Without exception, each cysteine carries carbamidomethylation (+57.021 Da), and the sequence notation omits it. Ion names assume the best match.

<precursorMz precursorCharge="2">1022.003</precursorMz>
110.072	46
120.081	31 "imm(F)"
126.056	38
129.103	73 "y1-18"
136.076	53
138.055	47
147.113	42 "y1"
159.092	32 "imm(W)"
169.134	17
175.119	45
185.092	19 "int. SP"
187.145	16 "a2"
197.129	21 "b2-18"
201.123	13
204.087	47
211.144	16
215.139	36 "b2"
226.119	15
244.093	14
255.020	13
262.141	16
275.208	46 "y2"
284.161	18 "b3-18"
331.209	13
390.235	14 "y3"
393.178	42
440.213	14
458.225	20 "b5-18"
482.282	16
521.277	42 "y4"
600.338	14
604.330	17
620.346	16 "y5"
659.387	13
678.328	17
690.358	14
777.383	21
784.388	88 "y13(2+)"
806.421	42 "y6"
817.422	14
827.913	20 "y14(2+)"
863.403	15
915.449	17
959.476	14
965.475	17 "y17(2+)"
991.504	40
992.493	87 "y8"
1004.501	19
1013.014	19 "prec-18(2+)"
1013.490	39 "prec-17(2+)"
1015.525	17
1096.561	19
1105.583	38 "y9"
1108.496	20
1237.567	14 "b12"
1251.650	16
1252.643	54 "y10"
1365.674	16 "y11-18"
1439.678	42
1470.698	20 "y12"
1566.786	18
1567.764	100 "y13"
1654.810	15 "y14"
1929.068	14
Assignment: LTSSSPSMFIGQ[Deamidated]WVMDKK - 0.99
PTMs: deamidation on Q12
Elemental formula: C91H143N21O28S2
Calculated mass: 2041.9853 Da
Explained intensity: 55%
Bonds covered: 14 of 17
Organism: Homo sapiens
Measured neutral mass: 2041.991 Da

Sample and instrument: Taxon: Homo sapiens. Digestion was done with trypsin. MS2 fragmentation method: HCD.